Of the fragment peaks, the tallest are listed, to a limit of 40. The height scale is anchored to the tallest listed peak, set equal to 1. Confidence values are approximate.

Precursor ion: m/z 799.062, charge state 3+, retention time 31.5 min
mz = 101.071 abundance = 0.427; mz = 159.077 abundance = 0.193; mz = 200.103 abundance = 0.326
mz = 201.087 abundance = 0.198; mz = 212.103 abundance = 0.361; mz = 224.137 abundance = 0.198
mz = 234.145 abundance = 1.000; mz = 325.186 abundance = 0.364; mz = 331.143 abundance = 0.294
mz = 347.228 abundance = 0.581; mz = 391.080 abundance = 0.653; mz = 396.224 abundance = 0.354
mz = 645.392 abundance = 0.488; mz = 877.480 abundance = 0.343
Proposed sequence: APNIFLEC(cam)AGSSAAETMAQVISK
Assignment confidence: weak, 60%
Lower-ranked matches: another sequence or form [weak, 40%]
Observed mass: 2394.164 Da
Assigned peaks: Q immonium at 101.071, int(SA) at 159.077, int(AQ) at 200.103, int(AE) at 201.087, int(PN) at 212.103, y2 at 234.145, int(PNI) at 325.186, int(MAQ) at 331.143, y3 at 347.228, b4 at 396.224, y6 at 645.392, y8 at 877.480

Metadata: Protein digestion was performed with trypsin. The instrument used was Q Exactive.